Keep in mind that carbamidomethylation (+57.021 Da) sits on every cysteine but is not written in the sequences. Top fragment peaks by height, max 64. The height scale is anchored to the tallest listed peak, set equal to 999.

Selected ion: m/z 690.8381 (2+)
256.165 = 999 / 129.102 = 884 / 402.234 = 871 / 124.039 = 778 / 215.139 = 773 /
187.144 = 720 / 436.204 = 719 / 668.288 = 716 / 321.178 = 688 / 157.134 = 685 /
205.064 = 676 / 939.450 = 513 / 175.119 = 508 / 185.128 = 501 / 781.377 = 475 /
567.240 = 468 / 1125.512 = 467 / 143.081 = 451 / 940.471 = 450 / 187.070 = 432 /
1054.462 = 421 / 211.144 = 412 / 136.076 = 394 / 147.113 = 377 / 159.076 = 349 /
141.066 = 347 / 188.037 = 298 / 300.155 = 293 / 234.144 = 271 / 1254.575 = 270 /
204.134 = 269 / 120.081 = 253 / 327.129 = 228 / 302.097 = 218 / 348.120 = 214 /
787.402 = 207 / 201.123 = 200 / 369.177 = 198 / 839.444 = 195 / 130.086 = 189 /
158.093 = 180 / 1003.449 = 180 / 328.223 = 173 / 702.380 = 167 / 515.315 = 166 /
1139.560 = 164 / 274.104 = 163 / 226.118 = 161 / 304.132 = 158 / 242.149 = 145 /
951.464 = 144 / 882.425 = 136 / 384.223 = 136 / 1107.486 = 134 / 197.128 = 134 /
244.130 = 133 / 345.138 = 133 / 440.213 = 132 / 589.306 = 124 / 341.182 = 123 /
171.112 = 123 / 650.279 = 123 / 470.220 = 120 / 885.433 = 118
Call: AAIADGTLTMDSSK
Confidence: near certain, 99%
Mods: none; Molecular formula: C56H97N15O23S; Calculated monoisotopic mass: 1379.6602 Da; Precursor mass error: +1.0 ppm; Explained intensity: 41%; Cleavages seen: 12 of 13; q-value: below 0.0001
Matched peaks:
129.102 → y1-18
130.086 → y1-17
143.081 → b2
147.113 → y1
234.144 → y2
256.165 → b3
274.104 → DGT internal
300.155 → IAD internal
321.178 → y3
345.138 → ADGT internal
348.120 → TMD internal
436.204 → y4
470.220 → y9(2+)
567.240 → y5
650.279 → y6-18
668.288 → y6
781.377 → y7
882.425 → y8
939.450 → y9
1054.462 → y10
1107.486 → y11-18
1125.512 → y11

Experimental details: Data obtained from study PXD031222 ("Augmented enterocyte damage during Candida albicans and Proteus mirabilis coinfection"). Species listed for the study: Candida albicans and Proteus mirabilis HI4320. Sample details: strain: HI4320; medium: KBM cell culture medium; treatment: none (unconditioned medium); time: 5 h. enzyme=trypsin. MS used: Q Exactive HF.